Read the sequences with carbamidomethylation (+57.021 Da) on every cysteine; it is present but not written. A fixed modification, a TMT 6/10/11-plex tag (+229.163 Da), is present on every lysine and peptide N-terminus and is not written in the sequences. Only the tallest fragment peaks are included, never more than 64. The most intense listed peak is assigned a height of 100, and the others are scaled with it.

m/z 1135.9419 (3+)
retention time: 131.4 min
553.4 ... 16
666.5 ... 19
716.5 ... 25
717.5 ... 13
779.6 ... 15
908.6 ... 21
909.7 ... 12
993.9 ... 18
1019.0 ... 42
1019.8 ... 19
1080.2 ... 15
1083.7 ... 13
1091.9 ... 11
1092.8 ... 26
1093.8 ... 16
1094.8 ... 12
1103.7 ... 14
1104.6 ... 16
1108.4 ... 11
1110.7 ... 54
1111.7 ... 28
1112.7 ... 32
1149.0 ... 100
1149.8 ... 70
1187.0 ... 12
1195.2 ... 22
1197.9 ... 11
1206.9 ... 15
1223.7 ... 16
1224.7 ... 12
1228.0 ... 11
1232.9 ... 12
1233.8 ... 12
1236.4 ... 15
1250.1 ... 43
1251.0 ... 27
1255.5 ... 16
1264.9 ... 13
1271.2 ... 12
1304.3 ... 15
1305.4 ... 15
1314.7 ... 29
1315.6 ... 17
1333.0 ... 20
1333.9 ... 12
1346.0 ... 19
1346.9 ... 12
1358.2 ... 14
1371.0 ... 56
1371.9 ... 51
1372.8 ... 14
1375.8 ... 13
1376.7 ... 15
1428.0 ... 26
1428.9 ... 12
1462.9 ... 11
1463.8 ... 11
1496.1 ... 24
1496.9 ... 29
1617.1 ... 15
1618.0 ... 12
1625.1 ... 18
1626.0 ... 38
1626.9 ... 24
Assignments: y6 (716.5) | y18^2 (1019.0) | y20^2 +LF (1149.0) | y22^2 +SD (1250.1) | y24^2 +LE (1371.0) | y26^2 +HL (1496.1) | b3 +GEH (553.4) | b4 +L (666.5) | b5 +L (779.6) | b6 +E (908.6) | b8 +SD (1110.7) | b9 +L (1223.7) | b13 (1626.0) | b22^2 (1346.0) | y12-NH3 (1462.9) | y6+i (717.5) | b6+i (909.7) | b8+i (1111.7) | b9+i (1224.7) | y12-NH3+i (1463.8) | b13+i (1626.9)
Candidate: GEHLLESDLFPASTSLSPFYLRPPSFLR, probability 0.85
Modifications: only the fixed ones
Molecular formula: C156[13C]4H242N37[15N]O44
Mass error: +2.0 ppm
Matched intensity: 43%
Bond coverage: 10 of 27
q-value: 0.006
Organism: Bos taurus
Neutral mass: 3404.804 Da
Termini: one end was not made by the enzyme

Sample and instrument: Species listed for the study: Homo sapiens and Bos taurus. Recorded for this sample: material: eye lens; extract: tryptic peptides, high-pH reversed-phase fraction; fraction: 4. Protein digestion was performed with trypsin. Spectra from Orbitrap Fusion Lumos, fragmentation method CID. MS2 resolution: low (0.5 m/z tolerance).